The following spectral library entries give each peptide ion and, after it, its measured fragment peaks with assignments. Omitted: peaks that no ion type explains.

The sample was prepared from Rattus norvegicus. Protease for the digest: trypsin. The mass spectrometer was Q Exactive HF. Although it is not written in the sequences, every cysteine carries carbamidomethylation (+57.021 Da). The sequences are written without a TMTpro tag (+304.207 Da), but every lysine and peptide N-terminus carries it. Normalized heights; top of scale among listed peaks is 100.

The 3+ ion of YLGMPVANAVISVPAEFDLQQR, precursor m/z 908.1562
141.102, 3 "int PA-28"
158.092, 3 "y1-17"
169.097, 3 "int PA"
169.133, 8 "int PV-28"
175.119, 4 "y1"
186.087, 6 "int AN"
197.128, 6 "int PV"
257.124, 5 "int QQ"
268.165, 8 "int PVA"
298.140, 3 "int PAE"
303.177, 1 "y2"
382.208, 14 "int PVAN"
431.236, 2 "y3"
440.282, 1 "a1"
445.208, 1 "int PAEF"
453.245, 8 "int PVANA"
544.320, 15 "y4"
560.234, 4 "int PAEFD"
581.361, 5 "b2"
638.384, 17 "b3"
659.347, 3 "y5"
673.319, 1 "int PAEFDL"
741.429, 8 "a4"
769.423, 100 "b4"
806.415, 8 "y6"
866.475, 19 "b5"
935.458, 5 "y7"
937.549, 5 "a6"
965.544, 33 "b6"
1006.494, 6 "y8"
1036.581, 24 "b7"
1086.522, 4 "y9-17"
1103.547, 94 "y9"
1150.624, 9 "b8"
1202.615, 7 "y10"
1221.661, 81 "b9"
1289.648, 18 "y11"
1320.731, 3 "b10"
1402.732, 15 "y12"
1501.804, 4 "y13"
Confidence: 0.99

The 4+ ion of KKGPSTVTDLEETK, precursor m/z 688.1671
305.214, 7 "whole tag"
451.320, 26 "y1"
552.368, 27 "y2"
663.400, 6 "y3-18"
681.411, 21 "y3"
737.517, 3 "b1"
792.443, 5 "y4-18"
810.454, 17 "y4"
923.538, 7 "y5"
1038.566, 4 "y6"
1139.614, 5 "y7"
1410.925, 4 "b5"
1483.979, 3 "a6"
1511.972, 13 "b6"
1583.046, 7 "a7"
1611.041, 15 "b7"
1712.089, 10 "b8"
1809.103, 4 "b9-18"
1827.116, 100 "b9"
1912.205, 4 "a10"
1940.201, 22 "b10"
2069.244, 28 "b11"
2198.286, 11 "b12"
Confidence: 0.99

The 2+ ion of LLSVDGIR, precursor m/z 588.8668
158.092, 10 "y1-17"
175.119, 50 "y1"
305.214, 16 "whole tag"
328.198, 5 "y3-17"
345.224, 100 "y3"
390.303, 6 "a1"
418.299, 19 "b1"
443.224, 5 "y4-17"
531.382, 11 "b2"
618.415, 14 "b3"
759.432, 7 "y7"
832.510, 10 "b5"
889.531, 6 "b6"
Confidence: 0.99